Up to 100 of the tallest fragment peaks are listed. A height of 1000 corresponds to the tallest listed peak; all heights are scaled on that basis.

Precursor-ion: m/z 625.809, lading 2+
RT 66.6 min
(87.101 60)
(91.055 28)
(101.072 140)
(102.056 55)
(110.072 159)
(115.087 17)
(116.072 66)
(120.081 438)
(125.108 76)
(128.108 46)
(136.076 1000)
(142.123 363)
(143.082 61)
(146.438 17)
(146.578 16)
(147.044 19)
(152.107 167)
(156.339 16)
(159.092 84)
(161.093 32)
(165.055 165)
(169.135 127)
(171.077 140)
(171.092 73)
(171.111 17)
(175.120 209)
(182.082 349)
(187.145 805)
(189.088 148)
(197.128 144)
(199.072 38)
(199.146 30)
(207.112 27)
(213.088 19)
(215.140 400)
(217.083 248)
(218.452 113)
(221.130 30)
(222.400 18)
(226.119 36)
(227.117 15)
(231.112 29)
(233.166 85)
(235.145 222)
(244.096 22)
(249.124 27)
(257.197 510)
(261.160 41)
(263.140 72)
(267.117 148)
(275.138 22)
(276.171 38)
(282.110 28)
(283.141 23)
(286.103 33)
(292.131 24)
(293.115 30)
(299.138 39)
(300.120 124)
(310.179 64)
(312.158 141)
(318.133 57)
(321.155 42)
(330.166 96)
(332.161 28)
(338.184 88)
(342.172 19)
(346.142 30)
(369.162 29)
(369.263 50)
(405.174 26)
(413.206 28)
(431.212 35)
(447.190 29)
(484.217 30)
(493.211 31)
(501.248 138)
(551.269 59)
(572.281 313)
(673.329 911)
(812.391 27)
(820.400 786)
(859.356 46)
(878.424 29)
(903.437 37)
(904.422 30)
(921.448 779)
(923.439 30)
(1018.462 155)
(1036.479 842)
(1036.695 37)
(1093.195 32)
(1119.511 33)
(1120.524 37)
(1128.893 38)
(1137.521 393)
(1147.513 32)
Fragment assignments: F immonium = 120.081, Y immonium = 136.076, y1 = 175.120, a2 = 187.145, TD-CO internal = 189.088, b2-H2O = 197.128, TD-H2O internal = 199.072, b2 = 215.140, TD internal = 217.083, TF-CO internal = 221.130, TF-H2O internal = 231.112, TF internal = 249.124, b3-H2O = 312.158, y2-NH3 = 321.155, b3 = 330.166, y2 = 338.184, b4-H2O = 413.206, b4 = 431.212, y3-NH3 = 484.217, y3 = 501.248, y4 = 572.281, y5 = 673.329, y6 = 820.400, y7-H2O = 903.437, y7-NH3 = 904.422, y7 = 921.448, y8-H2O = 1018.462, y8 = 1036.479, y9-H2O = 1119.511, y9-H2O iso1 = 1120.524, y9 = 1137.521
Peptide candidates:
* LTDTFTAYYR	confident
Mods: none | Chemical formula: C58H83N13O18 | Protein: Tubulin polyglutamylase complex subunit 2 (TPGS2, Q68CL5) | Organism: Homo sapiens | Precursor neutral mass: 1249.603 Da

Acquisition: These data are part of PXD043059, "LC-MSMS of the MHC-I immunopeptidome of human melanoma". The sample material stems from Homo sapiens. Sample conditions: extract: MHC class I immunoprecipitated peptides. The peptides under study were measured in the absence of a protease digestion step. Which instrument? orbitrap.